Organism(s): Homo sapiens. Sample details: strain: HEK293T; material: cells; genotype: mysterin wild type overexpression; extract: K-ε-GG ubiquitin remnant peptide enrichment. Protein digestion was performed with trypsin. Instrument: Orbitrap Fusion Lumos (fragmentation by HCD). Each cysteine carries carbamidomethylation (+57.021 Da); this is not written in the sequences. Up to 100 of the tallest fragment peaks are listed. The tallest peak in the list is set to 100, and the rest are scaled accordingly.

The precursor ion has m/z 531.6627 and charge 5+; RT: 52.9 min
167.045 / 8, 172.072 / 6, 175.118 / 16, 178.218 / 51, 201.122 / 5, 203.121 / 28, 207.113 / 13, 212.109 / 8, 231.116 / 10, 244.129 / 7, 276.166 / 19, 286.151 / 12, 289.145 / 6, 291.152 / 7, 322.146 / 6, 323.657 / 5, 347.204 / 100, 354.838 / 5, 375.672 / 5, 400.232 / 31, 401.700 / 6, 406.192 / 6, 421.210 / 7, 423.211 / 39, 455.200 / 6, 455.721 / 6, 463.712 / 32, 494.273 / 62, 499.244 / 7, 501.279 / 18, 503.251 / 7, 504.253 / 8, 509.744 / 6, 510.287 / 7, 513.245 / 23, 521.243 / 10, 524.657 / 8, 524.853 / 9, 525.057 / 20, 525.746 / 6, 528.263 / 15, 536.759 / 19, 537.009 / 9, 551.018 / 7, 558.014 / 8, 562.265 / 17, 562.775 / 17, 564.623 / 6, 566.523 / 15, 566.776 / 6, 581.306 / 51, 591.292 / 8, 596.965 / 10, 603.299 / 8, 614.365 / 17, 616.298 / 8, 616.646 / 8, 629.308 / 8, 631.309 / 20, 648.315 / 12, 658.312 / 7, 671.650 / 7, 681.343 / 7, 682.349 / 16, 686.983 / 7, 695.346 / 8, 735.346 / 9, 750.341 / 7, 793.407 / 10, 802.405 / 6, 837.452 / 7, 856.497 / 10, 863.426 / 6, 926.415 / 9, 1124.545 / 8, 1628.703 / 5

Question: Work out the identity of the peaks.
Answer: 347.204 y3, 494.273 y4, 581.306 y5, 423.211 b3, 463.712 b8++, 513.245 b9++, 631.309 b11++, 276.166 y2, 562.775 b10++, 175.118 y1, 528.263 p-NH3^5, 286.151 b2, 596.965 b15+++, 793.407 b13-NH3++, 735.346 y7-NH3, 926.415 b8, 695.346 y6, 1124.545 b10, 212.109 b3++, 421.210 b11+++, 291.152 y5++, 289.145 b5++, 455.200 b8-NH3++, 406.192 b7++, 172.072 internal NG, 323.657 b6-H2O++

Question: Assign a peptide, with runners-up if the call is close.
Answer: ERHPGSFDVVHVK[GG]DANGNSFATR
Confidence: confident, 99%

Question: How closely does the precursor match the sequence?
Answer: With a calculated m/z of 531.6622, the error comes to +1.0 ppm.

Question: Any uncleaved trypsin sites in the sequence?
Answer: Count: 1. Location: after R2.

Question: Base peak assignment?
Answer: The annotation at m/z 347.204 is y3, which stands for the last 3 residues (ATR), charge 1+.

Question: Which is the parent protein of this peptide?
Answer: Small ribosomal subunit protein eS4, X isoform (RPS4X, P62701), residues 199 to 221 (other genes whose proteins hold it: 1).